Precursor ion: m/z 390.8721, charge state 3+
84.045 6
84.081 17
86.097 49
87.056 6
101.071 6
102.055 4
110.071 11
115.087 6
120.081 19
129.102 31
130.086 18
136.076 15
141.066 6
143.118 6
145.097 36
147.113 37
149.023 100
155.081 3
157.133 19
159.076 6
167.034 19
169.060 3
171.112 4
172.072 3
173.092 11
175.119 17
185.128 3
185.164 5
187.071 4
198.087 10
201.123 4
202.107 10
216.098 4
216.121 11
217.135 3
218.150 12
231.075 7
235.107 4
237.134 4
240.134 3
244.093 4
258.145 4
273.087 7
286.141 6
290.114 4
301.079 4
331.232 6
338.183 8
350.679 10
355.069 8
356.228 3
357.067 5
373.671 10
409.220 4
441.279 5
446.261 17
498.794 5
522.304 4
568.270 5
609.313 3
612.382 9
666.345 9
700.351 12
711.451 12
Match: AIGSAAPGHSFR (confidence 0.90)
Precursor mass error: +0.3 ppm
Matched intensity: 24%
Backbone bonds with an ion: 4 of 11
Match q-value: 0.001
Organism: Mus musculus
Neutral mass: 1169.594 Da
Fragment annotation: 86.097 -> immonium L/I; 110.071 -> immonium H; 120.081 -> immonium F; 157.133 -> a2; 175.119 -> y1; 185.128 -> b2; 198.087 -> internal GSA-H2O; 216.098 -> internal GSA; 240.134 -> internal AAP; 258.145 -> internal IGS; 350.679 -> y6++; 409.220 -> y3; 700.351 -> y6

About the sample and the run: Organism of origin: Mus musculus. Experimental condition: strain: C57BL/6; material: jejunum enterocytes. The peptides result from digestion with trypsin. Fragmentation method: HCD.